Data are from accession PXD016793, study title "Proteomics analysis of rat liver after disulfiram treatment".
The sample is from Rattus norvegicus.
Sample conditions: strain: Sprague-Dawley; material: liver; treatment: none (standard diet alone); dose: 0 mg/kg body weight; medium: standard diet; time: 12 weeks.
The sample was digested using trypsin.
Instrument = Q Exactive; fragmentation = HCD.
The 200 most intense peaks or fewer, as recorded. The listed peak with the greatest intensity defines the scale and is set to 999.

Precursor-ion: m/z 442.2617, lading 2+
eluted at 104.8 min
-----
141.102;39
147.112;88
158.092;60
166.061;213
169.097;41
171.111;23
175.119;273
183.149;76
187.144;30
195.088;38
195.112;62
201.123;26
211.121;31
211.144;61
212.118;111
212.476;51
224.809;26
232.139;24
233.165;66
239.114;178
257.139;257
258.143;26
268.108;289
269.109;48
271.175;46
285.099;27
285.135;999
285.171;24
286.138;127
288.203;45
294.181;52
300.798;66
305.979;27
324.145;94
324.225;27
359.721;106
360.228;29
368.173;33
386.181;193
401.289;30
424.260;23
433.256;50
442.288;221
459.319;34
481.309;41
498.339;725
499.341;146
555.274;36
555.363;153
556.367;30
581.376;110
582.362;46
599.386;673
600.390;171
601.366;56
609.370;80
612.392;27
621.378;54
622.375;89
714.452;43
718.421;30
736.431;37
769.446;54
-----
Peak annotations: y1-NH3 158.092 | y1 175.119 | PI-CO internal 183.149 | PI internal 211.144 | HT internal 239.114 | a2 257.139 | a2 13C 258.143 | y2-NH3 271.175 | b2 285.135 | b2 13C 286.138 | y2 288.203 | y6-H2O^2+ 359.721 | b3-H2O 368.173 | b3 386.181 | y3 401.289 | p-H2O^2+ 433.256 | y4-NH3 481.309 | y4 498.339 | y4 13C 499.341 | y5-H2O 581.376 | y5-NH3 582.362 | y5 599.386 | y5 13C 600.390
Peptide: FHTPILR
Assignment confidence: very strong, 99%
Mods: none
Intensity explained: 64%
Bond coverage: 5 of 6